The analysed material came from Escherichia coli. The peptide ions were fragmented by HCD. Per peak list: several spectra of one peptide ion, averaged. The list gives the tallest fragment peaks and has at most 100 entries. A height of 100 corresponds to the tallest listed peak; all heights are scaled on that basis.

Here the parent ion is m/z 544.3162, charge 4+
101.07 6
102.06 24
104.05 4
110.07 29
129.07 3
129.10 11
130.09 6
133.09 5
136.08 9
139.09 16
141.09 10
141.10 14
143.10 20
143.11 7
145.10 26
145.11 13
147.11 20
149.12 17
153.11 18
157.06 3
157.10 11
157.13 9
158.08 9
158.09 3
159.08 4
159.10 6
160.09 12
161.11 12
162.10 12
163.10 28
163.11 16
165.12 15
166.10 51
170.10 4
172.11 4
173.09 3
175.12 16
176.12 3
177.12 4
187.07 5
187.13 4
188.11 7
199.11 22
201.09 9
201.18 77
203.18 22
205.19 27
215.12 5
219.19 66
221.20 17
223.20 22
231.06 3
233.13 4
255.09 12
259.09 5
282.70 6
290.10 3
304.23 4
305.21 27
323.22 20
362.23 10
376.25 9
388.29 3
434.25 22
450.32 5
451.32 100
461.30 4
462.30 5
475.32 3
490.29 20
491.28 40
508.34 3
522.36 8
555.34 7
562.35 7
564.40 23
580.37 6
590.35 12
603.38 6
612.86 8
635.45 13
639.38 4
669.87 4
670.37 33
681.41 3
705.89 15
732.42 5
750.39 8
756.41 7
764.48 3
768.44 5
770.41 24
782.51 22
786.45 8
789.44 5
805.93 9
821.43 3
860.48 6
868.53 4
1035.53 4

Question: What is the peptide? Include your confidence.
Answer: [iTRAQ8plex]-EGVSK[iTRAQ8plex]DDAEALK[iTRAQ8plex] (prob. 99%)

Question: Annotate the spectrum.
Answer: 451.32 = y1 | 491.28 = b2 | 670.37 = b7²⁺ | 305.21 = cleaved tag | 102.06 = immonium E | 770.41 = b9²⁺ | 564.40 = y2 | 434.25 = b1 | 705.89 = b8²⁺ | 590.35 = b3 | 805.93 = b10²⁺ | 612.86 = b6²⁺ | 750.39 = int. SK[iTRAQ8plex]DD | 555.34 = b5²⁺ | 562.35 = a3 | 282.70 = y2²⁺ | 764.48 = y4

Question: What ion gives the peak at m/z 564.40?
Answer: The m/z 564.40 peak is y2, meaning the last 2 residues (LK), charge 1+.